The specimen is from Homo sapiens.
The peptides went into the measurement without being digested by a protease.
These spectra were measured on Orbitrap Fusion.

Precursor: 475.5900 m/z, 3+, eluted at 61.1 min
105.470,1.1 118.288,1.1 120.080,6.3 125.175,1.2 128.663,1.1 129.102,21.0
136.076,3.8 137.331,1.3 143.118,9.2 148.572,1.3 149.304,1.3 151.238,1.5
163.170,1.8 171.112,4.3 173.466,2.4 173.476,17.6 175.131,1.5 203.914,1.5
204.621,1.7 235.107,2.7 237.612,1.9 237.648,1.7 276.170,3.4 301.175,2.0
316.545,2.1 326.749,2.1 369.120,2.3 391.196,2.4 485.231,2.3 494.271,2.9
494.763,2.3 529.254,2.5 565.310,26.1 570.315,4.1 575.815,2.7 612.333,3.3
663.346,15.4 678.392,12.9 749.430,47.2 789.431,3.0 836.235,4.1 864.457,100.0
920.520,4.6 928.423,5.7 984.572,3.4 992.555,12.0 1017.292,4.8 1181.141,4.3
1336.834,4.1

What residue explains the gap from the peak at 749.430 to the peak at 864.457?
Subtraction gives 115.027, which matches the residue mass of aspartate (D) (115.027).

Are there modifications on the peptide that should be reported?
No, none.

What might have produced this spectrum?
VADFKDALARVYG
P(correct): 0.99

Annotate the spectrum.
y8 = 864.46; y7 = 749.43; y5 = 565.31; y12++ = 663.35; y6 = 678.39; y9 = 992.56; a2 = 143.12; F immonium = 120.08; b2 = 171.11; y10++ = 570.32; Y immonium = 136.08; int(FK) = 276.17; y4 = 494.27; int(DFK) = 391.20

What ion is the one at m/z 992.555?
m/z: 992.555 | Ion: y9 | Description: the last 9 residues (KDALARVYG), charge 1+

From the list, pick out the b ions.
b2.

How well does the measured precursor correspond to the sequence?
The calculated m/z is 475.5893, so the error is +1.5 ppm.